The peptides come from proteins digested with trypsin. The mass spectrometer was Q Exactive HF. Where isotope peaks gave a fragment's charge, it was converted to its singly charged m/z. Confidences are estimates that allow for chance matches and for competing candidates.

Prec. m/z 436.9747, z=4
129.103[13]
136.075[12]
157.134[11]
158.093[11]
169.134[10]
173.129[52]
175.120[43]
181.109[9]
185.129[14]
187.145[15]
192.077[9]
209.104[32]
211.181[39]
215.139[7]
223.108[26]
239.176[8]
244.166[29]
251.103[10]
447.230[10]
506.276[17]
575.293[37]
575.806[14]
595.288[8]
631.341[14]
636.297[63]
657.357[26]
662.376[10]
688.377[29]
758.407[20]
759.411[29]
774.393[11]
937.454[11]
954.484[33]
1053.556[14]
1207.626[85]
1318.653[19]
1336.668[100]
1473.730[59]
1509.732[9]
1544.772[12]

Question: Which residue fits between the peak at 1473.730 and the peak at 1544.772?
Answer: Taking the difference yields 71.042, in agreement with alanine (A), residue mass 71.037.

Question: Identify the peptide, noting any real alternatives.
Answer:
1. TVAHEGPVYERPYAR - 0.99

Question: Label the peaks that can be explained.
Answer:
m/z 1336.668: b12
m/z 1207.626: y10
m/z 1473.730: y12
m/z 173.129: a2
m/z 175.120: y1
m/z 209.104: int(AH)
m/z 244.166: a3
m/z 1318.653: b12-H2O
m/z 506.276: y4
m/z 575.806: y9(2+)
m/z 1053.556: y8
m/z 136.075: Y immonium
m/z 1544.772: y13
m/z 937.454: y7-NH3
m/z 158.093: y1-NH3
m/z 774.393: y6-NH3
m/z 662.376: y5
m/z 181.109: int(AH-CO)
m/z 595.288: b6